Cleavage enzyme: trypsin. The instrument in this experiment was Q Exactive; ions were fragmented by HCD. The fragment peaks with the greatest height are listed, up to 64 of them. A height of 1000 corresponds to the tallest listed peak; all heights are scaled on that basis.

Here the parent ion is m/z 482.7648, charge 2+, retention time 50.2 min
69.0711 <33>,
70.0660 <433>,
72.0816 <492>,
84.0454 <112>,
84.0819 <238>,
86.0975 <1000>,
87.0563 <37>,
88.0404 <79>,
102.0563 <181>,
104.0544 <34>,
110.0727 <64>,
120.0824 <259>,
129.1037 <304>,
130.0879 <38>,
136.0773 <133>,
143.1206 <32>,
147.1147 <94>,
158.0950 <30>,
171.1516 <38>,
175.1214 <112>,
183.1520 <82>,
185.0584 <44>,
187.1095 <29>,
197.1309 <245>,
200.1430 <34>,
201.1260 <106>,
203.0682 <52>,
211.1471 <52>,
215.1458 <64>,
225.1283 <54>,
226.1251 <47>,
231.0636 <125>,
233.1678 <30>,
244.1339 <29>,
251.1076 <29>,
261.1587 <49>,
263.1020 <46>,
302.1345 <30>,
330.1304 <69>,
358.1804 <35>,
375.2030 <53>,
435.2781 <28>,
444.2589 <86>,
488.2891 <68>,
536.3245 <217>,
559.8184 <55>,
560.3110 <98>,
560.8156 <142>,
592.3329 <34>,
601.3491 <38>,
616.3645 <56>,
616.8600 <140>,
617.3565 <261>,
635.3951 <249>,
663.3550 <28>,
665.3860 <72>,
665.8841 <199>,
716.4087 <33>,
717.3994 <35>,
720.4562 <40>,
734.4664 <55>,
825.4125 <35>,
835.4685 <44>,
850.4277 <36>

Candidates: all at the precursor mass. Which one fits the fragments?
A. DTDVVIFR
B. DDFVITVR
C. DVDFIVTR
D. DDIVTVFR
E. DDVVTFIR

The answer is E. Looking at matched b and y ions, we get 2 for A, 3 for B, 3 for C, 3 for D and 7 for E.

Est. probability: 0.98
Assignments: 175.1214 [y1]; 435.2781 [y3]; 536.3245 [y4]; 635.3951 [y5]; 734.4664 [y6]; 231.0636 [b2]; 330.1304 [b3]; 158.0950 [y1-17]; 88.0404 [a1]; 203.0682 [a2]; 302.1345 [a3]; 72.0816 [imm. V]; 86.0975 [imm. L/I]; 120.0824 [imm. F]